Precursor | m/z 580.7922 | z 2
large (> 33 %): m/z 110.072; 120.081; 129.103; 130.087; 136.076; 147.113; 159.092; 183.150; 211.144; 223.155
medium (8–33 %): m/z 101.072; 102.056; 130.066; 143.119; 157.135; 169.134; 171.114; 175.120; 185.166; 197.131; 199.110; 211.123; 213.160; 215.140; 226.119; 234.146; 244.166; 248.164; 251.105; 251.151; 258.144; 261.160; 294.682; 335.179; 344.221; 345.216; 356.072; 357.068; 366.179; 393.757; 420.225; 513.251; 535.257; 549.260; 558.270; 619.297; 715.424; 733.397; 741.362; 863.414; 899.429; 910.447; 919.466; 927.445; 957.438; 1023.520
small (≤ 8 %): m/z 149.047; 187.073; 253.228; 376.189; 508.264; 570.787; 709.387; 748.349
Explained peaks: 147.113 y1, 234.146 y2, 420.225 y3, 535.257 y4, 910.447 y7, 1023.520 y8, 251.151 b2, 366.179 b3, 513.251 b4, 741.362 b6, 927.445 b7, 129.103 y1-H2O, 130.087 y1-NH3, 223.155 a2, 261.160 int FL, 376.189 int LDF, 110.072 immonium H, 120.081 immonium F, 159.092 immonium W
Top hit: HLDFLDWSK
Probability correct: 99%
Could also be: none
Modifications: none; Intensity explained: 46%; Bond coverage: 8 of 8; Neutral mass: 1159.570 Da; Stretches of unproven order: none

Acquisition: Taxon: Saccharomyces cerevisiae. The sample: material: mitochondria; genotype: fmp40 deletion; method: Orbitrap Exploris 480, DDA positive mode. Digest: trypsin. Note that fragmentation was by HCD.